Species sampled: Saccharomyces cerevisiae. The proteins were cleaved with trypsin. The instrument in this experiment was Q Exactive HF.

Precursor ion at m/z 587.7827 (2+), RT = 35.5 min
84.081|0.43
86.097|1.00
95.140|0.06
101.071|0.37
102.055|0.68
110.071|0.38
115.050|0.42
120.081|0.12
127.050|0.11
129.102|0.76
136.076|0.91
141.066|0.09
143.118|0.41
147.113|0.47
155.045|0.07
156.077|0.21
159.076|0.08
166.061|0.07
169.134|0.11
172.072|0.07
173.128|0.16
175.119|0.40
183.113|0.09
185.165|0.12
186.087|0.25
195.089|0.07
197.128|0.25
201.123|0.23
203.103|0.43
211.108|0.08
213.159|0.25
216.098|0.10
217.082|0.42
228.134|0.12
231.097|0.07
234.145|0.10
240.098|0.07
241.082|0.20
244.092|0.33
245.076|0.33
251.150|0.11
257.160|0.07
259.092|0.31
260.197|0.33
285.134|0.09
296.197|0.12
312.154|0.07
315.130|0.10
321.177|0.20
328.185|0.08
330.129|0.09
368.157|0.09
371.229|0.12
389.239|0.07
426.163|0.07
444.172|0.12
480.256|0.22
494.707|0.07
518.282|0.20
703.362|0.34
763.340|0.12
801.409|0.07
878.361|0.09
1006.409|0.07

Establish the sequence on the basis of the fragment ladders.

The 2+ precursor ion, m/z 587.7827, has neutral mass 1173.551 Da.

y fragments, read from the C-terminus, starting with one water and one proton (19.018):
y1 147.113: +128.095 = K
y2 260.197: +113.084 = L/I
y3 389.239: +129.042 = E
y4 518.282: +129.043 = E
y6 703.362: +185.080 = a gap consistent with A + N, or G + Q
Remaining mass between the last y ion and MH+: 471.20 = a gap (residues unknown)

From a start of one proton (1.007), the b ions read from the N-terminal end:
b? 115.050: +114.043 = possibly N, or G + G
b? 244.092: +129.042 = E

b 244.092 plus y 703.362 differs from the neutral mass plus two protons by 228.11 = a gap consistent with D + L/I, or E + V, or M + P

Combined: [114.043]E[228.11][185.080]EELK. These steps give only the mass of each gap. Read L as L or I.

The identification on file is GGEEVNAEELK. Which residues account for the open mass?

114.043 = GG (calculated 114.043)
228.11 = EV (calculated 228.111)
185.080 = NA (calculated 185.080)
The peptide's calculated mass is 1173.551 Da.

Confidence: confident, 99%
Explained peaks:
y1 147.113
y2 260.197
y3 389.239
y4 518.282
y6 703.362
b2 115.050
b3 244.092
y1-H2O 129.102
y3-H2O 371.229
a3 216.098
int. NAE 315.130
int. AEE 330.129
int. NAEE 444.172
K-NH3 immonium 84.081
L/I immonium 86.097
E immonium 102.055